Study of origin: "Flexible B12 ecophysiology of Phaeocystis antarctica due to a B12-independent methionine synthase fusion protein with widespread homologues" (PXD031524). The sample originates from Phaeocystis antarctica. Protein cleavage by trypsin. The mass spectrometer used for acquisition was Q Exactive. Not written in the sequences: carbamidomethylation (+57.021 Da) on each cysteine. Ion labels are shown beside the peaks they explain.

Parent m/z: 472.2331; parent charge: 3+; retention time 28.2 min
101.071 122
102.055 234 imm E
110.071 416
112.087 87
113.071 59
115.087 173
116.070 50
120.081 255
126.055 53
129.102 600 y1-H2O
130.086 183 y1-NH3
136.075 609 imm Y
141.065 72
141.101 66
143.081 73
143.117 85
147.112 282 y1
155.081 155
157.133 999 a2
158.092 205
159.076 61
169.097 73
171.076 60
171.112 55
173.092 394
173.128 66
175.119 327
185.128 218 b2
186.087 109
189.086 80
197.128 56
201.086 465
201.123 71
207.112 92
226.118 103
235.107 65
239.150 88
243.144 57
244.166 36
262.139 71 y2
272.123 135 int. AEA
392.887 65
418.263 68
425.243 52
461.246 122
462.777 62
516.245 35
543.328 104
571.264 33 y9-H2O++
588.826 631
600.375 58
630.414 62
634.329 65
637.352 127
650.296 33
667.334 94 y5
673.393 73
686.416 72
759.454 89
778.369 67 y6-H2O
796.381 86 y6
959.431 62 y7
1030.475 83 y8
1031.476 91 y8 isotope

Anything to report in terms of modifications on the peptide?
No, none to report.

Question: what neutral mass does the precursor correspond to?
Subtract 1.00728 from the m/z and multiply the result by 3: 1413.677 Da.

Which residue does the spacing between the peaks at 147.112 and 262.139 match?
That is a gap of 115.027, so it matches aspartate (D) (residue mass 115.027).

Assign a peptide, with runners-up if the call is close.
1. AIAEAYENKYDK	99%

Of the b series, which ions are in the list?
b2.